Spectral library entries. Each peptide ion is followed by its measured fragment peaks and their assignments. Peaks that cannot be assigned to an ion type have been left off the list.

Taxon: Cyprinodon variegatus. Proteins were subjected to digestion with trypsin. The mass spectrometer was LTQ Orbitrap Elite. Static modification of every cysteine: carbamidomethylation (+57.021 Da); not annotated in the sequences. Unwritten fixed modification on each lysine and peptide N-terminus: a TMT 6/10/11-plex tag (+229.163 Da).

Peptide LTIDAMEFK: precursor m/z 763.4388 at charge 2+
[
120.081, 25 imm(F)
230.170, 1000 tag ion
315.260, 274 a1
330.166, 37 internal TID
343.254, 227 b1
376.276, 167 y1
401.204, 34 internal TIDA
416.307, 34 a2
444.303, 274 b2
523.345, 167 y2
557.387, 37 b3
652.385, 83 y3
672.414, 498 b4
715.452, 50 a5
743.450, 156 b5
783.425, 118 y4
854.463, 91 y5
874.485, 36 b6
969.487, 101 y6
1003.531, 71 b7
]
ID confidence: almost certain, 99%

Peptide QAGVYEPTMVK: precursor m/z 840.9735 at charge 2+
[
136.076, 94 imm(Y)
230.170, 1000 tag ion
312.138, 96 internal PTM-H2O
330.148, 107 internal PTM
330.235, 244 a1
358.229, 500 b1
376.276, 277 y1
401.271, 82 a2
429.266, 194 b2
475.344, 183 y2
486.288, 490 b3
557.360, 239 a4
585.354, 392 b4
606.385, 127 y3
707.428, 49 y4
720.425, 79 a5
748.418, 323 b5
804.485, 499 y5
849.469, 77 a6
877.460, 338 b6
1096.585, 89 y7
]
ID confidence: almost certain, 99%

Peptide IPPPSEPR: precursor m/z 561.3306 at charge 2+
[
102.055, 20 imm(E)
112.087, 23 imm(R-NH3)
167.118, 32 internal PP-CO
175.119, 144 y1
185.092, 16 internal PS
195.113, 60 internal PP
230.170, 1000 tag ion
254.161, 17 y2-H2O
255.145, 127 y2-NH3
272.172, 493 y2
282.145, 26 internal PPS
293.153, 29 y5++
296.124, 18 internal PSE-H2O
314.135, 32 internal PSE
315.260, 396 a1
343.254, 255 b1
379.198, 28 internal PPPS
411.187, 154 internal PPSE
440.308, 91 b2
488.247, 20 y4
508.240, 130 internal PPPSE
568.271, 23 y5-NH3
585.299, 161 y5
665.325, 131 y6-NH3
682.351, 279 y6
762.378, 113 y7-NH3
779.405, 575 y7
]
ID confidence: almost certain, 99%